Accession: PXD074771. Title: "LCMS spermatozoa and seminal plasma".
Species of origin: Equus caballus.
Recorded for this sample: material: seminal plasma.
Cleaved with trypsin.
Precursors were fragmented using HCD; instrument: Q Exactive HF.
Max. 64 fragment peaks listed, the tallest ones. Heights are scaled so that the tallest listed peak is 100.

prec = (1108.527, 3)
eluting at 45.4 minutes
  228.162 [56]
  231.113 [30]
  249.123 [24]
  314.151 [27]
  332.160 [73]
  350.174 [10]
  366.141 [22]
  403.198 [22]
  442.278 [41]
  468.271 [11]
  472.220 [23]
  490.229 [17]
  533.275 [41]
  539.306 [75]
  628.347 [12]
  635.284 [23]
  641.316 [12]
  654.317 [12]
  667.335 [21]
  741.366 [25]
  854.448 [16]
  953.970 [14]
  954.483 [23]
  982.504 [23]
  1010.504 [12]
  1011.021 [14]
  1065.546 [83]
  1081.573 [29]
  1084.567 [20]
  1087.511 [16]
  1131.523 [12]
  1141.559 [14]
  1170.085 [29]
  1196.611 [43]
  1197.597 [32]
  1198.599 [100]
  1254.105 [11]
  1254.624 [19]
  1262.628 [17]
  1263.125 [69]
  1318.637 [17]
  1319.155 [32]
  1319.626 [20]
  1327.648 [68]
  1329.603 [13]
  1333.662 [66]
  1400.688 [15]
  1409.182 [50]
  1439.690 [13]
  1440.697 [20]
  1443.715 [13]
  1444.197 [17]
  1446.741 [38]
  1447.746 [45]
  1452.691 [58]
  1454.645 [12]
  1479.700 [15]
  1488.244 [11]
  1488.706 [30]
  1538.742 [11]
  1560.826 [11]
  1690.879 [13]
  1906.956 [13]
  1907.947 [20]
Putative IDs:
1. FTTASYEEGGNFISEMIIHDVQLSDAGHVR (0.99)
Theoretical neutral mass: 3322.5565 Da
Explained intensity: 38%
Backbone bonds with an ion: 15 of 29
Residues whose order the peaks leave open: F1-T2, A4-E7, E8-F12, S14-E15, M16-I17, S24-D25, G27-R30
Peaks accounted for:
* 231.11 = b2-H2O+
* 249.12 = b2+
* 332.16 = b3-H2O+
* 350.17 = b3+
* 403.20 = b4-H2O+
* 468.27 = y4+
* 490.23 = b5-H2O+
* 539.31 = y5+
* 667.34 = y12++
* 741.37 = y7+
* 854.45 = y8+
* 953.97 = y17++
* 982.50 = y9+
* 1010.50 = y18++
* 1081.57 = y10+
* 1196.61 = y11+
* 1254.11 = y23-NH3++
* 1262.63 = y23++
* 1318.64 = y24-NH3++
* 1333.66 = y12+
* 1446.74 = y13+
* 1447.75 = y13+ isotope
* 1690.88 = y15+
* 1906.96 = y17+
* 1907.95 = y17+ isotope